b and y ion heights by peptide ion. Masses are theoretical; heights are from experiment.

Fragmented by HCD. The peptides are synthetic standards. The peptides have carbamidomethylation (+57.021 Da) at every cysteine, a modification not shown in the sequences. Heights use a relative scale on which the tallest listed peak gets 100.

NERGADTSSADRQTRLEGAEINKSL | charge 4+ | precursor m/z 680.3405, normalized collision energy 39
132.102|14 (y(1))
219.134|18 (y(2))
244.093|5 (b(2))
347.229|5 (y(3))
400.194|10 (b(3))
528.253|3 (b(5))
549.259|6 (b(15)³⁺)
629.968|8 (b(17)³⁺)
630.782|6 (b(12)²⁺)
643.279|53 (b(6))
648.975|8 (b(18)³⁺)
672.654|21 (b(19)³⁺)
715.669|100 (b(20)³⁺)
753.363|15 (b(21)³⁺)
791.378|34 (b(22)³⁺)
831.359|4 (b(8))
834.076|10 (b(23)³⁺)
1072.999|3 (b(20)²⁺)
1104.455|13 (b(11))

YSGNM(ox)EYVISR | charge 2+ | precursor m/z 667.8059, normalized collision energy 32
175.119|23 (y(1))
251.103|31 (b(2))
262.151|81 (y(2))
308.124|2 (b(3))
375.235|87 (y(3))
422.167|7 (b(4))
457.226|13 (y(7)²⁺)
474.303|80 (y(4))
514.247|9 (y(8)²⁺)
542.758|2 (y(9)²⁺)
569.202|4 (b(5))
586.274|10 (y(10)²⁺)
637.367|100 (y(5))
698.245|4 (b(6))
766.409|89 (y(6))
861.308|2 (b(7))
913.445|28 (y(7))
960.377|1 (b(8))
1027.488|10 (y(8))
1084.509|39 (y(9))
1171.541|25 (y(10))

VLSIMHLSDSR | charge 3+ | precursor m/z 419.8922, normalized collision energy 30
175.119|11 (y(1))
213.160|16 (b(2))
262.151|100 (y(2))
357.680|43 (y(6)²⁺)
377.178|4 (y(3))
423.200|30 (y(7)²⁺)
464.210|32 (y(4))
479.742|7 (y(8)²⁺)
523.258|46 (y(9)²⁺)
577.294|52 (y(5))
579.800|16 (y(10)²⁺)
714.353|45 (y(6))
845.393|34 (y(7))
958.477|2 (y(8))

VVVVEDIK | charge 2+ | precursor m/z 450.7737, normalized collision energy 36
147.113|29 (y(1))
199.144|100 (b(2))
260.197|65 (y(2))
298.213|8 (b(3))
375.224|23 (y(3))
504.266|32 (y(4))
603.335|37 (y(5))
702.403|53 (y(6))
801.472|8 (y(7))

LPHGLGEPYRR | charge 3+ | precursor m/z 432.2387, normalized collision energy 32
175.119|17 (y(1))
211.144|5 (b(2))
296.172|41 (y(4)²⁺)
348.203|1 (b(3))
389.204|6 (y(6)²⁺)
445.746|10 (y(7)²⁺)
474.257|100 (y(8)²⁺)
542.786|63 (y(9)²⁺)
591.312|19 (y(10)²⁺)
777.400|1 (y(6))
947.506|3 (y(8))